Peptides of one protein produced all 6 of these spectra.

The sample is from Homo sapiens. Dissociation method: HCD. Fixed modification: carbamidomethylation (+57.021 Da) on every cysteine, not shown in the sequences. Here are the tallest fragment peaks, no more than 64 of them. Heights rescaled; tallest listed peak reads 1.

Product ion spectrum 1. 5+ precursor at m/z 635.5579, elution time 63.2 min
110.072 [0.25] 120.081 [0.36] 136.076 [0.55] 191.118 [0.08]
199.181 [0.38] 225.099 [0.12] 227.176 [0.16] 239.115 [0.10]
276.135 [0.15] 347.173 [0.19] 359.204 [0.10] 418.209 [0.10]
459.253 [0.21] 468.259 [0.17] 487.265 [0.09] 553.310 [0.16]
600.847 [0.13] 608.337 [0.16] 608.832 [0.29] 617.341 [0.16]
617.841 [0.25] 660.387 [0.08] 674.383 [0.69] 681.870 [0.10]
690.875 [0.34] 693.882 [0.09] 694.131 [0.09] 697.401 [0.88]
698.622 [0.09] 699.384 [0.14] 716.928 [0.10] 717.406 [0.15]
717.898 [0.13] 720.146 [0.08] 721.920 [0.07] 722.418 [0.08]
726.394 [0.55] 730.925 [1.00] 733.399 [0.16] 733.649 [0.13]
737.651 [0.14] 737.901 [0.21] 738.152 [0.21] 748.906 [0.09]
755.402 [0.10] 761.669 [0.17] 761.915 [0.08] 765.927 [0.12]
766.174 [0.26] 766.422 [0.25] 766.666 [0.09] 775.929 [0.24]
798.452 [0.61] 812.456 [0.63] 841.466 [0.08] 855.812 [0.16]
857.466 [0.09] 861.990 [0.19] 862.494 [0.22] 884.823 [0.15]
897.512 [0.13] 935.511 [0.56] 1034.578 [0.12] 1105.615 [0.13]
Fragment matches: 730.93 = b13 2+; 697.40 = y6; 674.38 = b12 2+; 812.46 = b14 2+; 798.45 = y7; 935.51 = y8; 136.08 = Y immonium; 726.39 = y13 2+; 199.18 = a2; 120.08 = F immonium; 690.88 = y12 2+; 608.83 = y11-NH3 2+; 110.07 = H immonium; 775.93 = y14 2+; 862.49 = b15 2+ M+1; 459.25 = y8-H2O 2+; 861.99 = b15 2+; 347.17 = internal-AFQ; 468.26 = y8 2+; 553.31 = y10 2+; 855.81 = y22 3+; 227.18 = b2; 608.34 = y11-H2O 2+; 617.34 = y11 2+; 276.14 = internal-FQ; 884.82 = y23 3+; 897.51 = b16 2+; 1105.62 = y10; 600.85 = b11 2+; 1034.58 = y9; 225.10 = internal-SH; 681.87 = y12-H2O 2+; 418.21 = internal-AFQA; 239.12 = internal-HT; 359.20 = y3; 487.27 = y4; 857.47 = y15 2+; 722.42 = b13-NH3 2+; 721.92 = b13-H2O 2+
Call: ILASHSPQRPLFLYVAFQAVHTPLQSPR [99%]

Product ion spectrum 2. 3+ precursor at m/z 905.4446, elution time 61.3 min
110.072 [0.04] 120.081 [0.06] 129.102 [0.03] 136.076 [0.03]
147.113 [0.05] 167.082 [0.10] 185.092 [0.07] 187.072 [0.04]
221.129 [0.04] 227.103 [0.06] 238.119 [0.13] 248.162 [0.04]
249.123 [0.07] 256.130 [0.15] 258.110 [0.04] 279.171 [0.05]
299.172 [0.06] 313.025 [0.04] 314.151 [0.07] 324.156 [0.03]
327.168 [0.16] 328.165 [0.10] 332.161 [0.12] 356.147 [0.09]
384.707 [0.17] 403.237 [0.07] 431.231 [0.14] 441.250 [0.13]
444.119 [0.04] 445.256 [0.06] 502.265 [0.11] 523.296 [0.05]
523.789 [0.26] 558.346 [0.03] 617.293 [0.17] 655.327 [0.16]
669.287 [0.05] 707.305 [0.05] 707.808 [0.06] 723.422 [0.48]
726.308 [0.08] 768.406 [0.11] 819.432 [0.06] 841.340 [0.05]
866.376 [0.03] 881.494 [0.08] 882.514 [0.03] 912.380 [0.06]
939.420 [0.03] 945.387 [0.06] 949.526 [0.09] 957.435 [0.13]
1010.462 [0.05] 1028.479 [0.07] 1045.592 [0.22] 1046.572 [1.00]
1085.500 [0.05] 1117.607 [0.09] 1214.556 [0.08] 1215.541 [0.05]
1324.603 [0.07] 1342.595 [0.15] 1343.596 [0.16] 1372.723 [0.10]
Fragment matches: 1046.57 = y9; 723.42 = y6; 523.79 = y9 2+; 617.29 = b6; 327.17 = internal-PSAA; 1343.60 = b14 M+1; 1342.60 = b14; 256.13 = internal-PSA; 431.23 = b4; 957.44 = b10; 238.12 = internal-PSA-H2O; 332.16 = b3; 502.27 = b5; 1372.72 = y13; 167.08 = b2-H2O; 949.53 = y8; 1117.61 = y10; 1028.48 = b11; 314.15 = b3-H2O; 403.24 = a4; 185.09 = b2; 227.10 = internal-PQ[Deamidated]; 445.26 = internal-PPHI; 120.08 = F immonium; 279.17 = y2; 1010.46 = b11-H2O; 1085.50 = b12; 187.07 = internal-AD; 110.07 = H immonium; 258.11 = internal-EQ; 324.16 = internal-PPQ[Deamidated]; 558.35 = internal-PPHII; 939.42 = b10-H2O
Call: PSFVADGPGEAGEQPSAAPPQ[Deamidated]PPHIIF [99%]

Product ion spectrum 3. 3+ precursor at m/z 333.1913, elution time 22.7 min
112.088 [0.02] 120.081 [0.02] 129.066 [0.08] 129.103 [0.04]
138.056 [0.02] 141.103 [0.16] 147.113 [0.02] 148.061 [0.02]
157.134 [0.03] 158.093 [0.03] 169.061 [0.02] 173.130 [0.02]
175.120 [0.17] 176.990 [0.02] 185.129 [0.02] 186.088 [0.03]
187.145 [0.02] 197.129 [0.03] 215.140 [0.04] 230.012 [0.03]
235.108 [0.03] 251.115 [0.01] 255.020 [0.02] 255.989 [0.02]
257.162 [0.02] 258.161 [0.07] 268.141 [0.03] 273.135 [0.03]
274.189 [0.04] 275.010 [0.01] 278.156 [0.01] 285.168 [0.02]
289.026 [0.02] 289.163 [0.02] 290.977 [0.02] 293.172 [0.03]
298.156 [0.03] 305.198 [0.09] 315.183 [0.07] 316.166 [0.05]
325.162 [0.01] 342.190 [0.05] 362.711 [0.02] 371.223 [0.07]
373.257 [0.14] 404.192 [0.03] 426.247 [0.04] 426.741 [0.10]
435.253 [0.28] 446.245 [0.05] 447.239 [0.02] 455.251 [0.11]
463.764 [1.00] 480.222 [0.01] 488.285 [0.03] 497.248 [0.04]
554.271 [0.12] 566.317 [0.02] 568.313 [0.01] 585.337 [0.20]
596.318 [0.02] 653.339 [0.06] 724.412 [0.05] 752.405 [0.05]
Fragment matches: 463.76 = y8 2+; 435.25 = y7 2+; 585.34 = y5; 175.12 = y1; 373.26 = y3; 455.25 = y8-NH3 2+; 426.74 = y7-NH3 2+; 129.07 = b2; 371.22 = y6 2+; 342.19 = internal-GQR; 724.41 = y6-NH3; 274.19 = y2; 497.25 = internal-QRPD; 426.25 = y7-H2O 2+; 293.17 = y5 2+; 158.09 = y1-NH3; 488.29 = y4; 186.09 = internal-GQ; 362.71 = y6-NH3 2+; 112.09 = R-NH3 immonium; 257.16 = y2-NH3; 285.17 = internal-QR; 568.31 = y5-NH3
Call: AGQRPDVVR [99%]

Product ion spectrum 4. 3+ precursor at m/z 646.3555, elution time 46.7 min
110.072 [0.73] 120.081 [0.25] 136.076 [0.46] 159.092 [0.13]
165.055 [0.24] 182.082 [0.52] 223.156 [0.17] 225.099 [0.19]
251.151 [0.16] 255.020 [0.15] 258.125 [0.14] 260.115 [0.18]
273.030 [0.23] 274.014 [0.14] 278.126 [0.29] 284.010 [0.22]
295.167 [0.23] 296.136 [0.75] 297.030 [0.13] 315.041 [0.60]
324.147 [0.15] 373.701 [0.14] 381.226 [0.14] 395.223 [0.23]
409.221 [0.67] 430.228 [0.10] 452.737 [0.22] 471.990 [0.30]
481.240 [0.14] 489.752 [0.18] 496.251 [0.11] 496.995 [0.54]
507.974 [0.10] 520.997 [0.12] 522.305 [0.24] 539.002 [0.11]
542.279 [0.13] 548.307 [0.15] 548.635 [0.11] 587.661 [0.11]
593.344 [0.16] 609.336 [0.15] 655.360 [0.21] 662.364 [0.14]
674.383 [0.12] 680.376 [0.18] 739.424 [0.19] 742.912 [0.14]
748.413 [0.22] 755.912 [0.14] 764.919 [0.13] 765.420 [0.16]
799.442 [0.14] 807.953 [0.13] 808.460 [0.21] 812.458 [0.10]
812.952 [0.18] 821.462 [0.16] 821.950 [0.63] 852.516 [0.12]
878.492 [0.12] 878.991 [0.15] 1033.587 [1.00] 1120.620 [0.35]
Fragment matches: 1033.59 = y8; 296.14 = b3; 110.07 = H immonium; 409.22 = b4; 821.95 = b15 2+; 182.08 = y1; 136.08 = Y immonium; 1120.62 = y9; 278.13 = b3-H2O; 120.08 = F immonium; 522.31 = b5; 295.17 = y2; 452.74 = b9 2+; 748.41 = b14 2+; 739.42 = internal-PQRPLF; 225.10 = internal-SH; 812.95 = y14-H2O 2+ M+1; 680.38 = b7; 223.16 = internal-HI-CO; 765.42 = y13 2+ M+1; 821.46 = y14 2+; 593.34 = b6; 251.15 = internal-HI; 878.99 = b16 2+ M+1; 381.23 = a4; 755.91 = y13-H2O 2+; 662.36 = b7-H2O; 764.92 = y13 2+; 878.49 = b16 2+; 812.46 = y14-H2O 2+
Call: ASHILASHSPQRPLFLY [99%]

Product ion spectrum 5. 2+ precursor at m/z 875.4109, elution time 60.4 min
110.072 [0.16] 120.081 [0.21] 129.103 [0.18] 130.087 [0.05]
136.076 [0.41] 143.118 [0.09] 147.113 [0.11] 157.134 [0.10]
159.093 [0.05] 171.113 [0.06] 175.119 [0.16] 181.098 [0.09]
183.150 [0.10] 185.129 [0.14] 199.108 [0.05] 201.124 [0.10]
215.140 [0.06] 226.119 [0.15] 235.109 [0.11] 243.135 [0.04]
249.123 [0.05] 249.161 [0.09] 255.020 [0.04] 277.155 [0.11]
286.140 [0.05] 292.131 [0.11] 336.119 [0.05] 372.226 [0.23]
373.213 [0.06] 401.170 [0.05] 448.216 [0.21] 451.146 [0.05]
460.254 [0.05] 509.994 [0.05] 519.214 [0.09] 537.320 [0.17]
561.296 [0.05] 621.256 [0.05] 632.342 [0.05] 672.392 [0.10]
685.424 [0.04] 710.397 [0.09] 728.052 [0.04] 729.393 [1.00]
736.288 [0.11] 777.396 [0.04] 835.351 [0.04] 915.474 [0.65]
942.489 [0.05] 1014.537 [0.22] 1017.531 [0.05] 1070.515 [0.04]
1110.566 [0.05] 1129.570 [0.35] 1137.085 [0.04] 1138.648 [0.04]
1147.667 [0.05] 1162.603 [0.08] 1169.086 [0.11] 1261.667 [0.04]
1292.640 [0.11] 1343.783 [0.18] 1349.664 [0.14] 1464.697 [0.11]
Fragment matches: 729.39 = y7; 915.47 = y8; 136.08 = Y immonium; 1129.57 = y10; 1014.54 = y9; 448.22 = y4; 175.12 = y1; 1349.66 = y12; 185.13 = internal-AI; 736.29 = b7; 1464.70 = y13; 1292.64 = y11; 201.12 = internal-IS; 157.13 = internal-AI-CO; 143.12 = internal-GL-CO; 171.11 = internal-GL; 336.12 = internal-DGY; 286.14 = b3; 621.26 = b6; 159.09 = W immonium; 632.34 = y6; 451.15 = internal-DGYD; 401.17 = b4; 561.30 = y5; 835.35 = b8
Call: DGLDGYDVWPAISEGR [99%]

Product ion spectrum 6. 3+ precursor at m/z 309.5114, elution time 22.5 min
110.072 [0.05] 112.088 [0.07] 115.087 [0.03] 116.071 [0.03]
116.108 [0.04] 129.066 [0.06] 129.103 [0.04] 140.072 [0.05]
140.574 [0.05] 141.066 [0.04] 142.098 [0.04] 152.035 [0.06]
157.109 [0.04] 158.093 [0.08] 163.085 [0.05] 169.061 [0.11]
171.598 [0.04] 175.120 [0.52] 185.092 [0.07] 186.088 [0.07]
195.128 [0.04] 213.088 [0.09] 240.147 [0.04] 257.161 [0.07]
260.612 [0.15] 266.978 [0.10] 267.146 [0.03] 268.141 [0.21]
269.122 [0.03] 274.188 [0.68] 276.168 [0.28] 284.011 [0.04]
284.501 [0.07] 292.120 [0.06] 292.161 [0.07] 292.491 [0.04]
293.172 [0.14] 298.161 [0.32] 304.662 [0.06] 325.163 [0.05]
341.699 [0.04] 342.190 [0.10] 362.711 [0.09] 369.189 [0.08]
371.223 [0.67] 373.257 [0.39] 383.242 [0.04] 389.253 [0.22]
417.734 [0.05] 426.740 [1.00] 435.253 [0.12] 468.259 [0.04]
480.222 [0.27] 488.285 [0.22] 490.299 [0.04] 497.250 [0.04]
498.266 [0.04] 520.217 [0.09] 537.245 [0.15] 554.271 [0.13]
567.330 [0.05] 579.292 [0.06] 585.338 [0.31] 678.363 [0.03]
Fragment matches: 426.74 = y7-NH3 2+; 274.19 = y2; 371.22 = y6 2+; 175.12 = y1; 373.26 = y3; 585.34 = y5; 488.29 = y4; 537.25 = b5-NH3; 293.17 = y5 2+; 554.27 = b5; 435.25 = y7 2+; 169.06 = b2-NH3; 342.19 = b3; 213.09 = internal-PD; 362.71 = y6-NH3 2+; 158.09 = a2; 369.19 = internal-RPD; 185.09 = internal-PD-CO; 112.09 = R-NH3 immonium; 257.16 = y2-NH3; 186.09 = b2; 325.16 = b3-NH3; 163.09 = b3-NH3 2+; 567.33 = y5-H2O; 497.25 = internal-QRPD; 468.26 = internal-RPDV; 171.60 = b3 2+; 157.11 = y1-H2O
Call: GQRPDVVR [99%]

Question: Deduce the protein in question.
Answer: Arylsulfatase I (ARSI, Q5FYB1).

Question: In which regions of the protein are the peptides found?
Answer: PSFVADGPGEAGEQPSAAPPQPPHIIF (25-51), ASHILASHSPQRPLFLY (216-232), ILASHSPQRPLFLYVAFQAVHTPLQSPR (219-246), DGLDGYDVWPAISEGR (366-381), AGQRPDVVR (478-486), GQRPDVVR (479-486).

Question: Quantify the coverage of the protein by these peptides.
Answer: 15% (83 of 569 residues).